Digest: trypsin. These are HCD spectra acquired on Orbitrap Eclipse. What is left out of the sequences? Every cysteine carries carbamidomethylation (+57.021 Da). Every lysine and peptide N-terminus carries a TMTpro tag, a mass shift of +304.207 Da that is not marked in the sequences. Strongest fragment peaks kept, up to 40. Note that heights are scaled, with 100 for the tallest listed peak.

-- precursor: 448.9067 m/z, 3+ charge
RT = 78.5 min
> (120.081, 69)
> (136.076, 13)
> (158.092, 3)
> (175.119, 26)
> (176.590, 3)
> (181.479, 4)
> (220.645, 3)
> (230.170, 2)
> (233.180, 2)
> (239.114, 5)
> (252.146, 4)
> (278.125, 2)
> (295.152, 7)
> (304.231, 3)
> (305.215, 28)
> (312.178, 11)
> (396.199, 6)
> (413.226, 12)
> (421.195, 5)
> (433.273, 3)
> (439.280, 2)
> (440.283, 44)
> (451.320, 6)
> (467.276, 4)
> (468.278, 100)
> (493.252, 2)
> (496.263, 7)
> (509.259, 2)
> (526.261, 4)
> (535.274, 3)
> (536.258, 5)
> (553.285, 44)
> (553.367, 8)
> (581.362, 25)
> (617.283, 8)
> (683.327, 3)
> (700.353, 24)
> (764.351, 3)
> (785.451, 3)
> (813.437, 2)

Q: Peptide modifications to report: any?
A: Yes, this peptide carries oxidation on M5.

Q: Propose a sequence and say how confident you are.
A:
  YIFGM(ox)THR 99%

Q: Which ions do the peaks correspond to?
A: b1 468.278; imm. F 120.081; a1 440.283; y5-CH4SO 553.285; cleaved tag 305.215; y1 175.119; b2 581.362; y6-CH4SO 700.353; imm. Y 136.076; y3 413.226; y2 312.178; a2 553.367; y5 617.283; y4-CH4SO 496.263; y2-NH3 295.152; y3-NH3 396.199; int(TH) 239.114; y1-NH3 158.092; b4 785.451; y6 764.351; y7-CH4SO 813.437

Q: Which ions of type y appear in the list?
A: y1, y2, y3, y5 and y6.

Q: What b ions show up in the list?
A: b1, b2 and b4.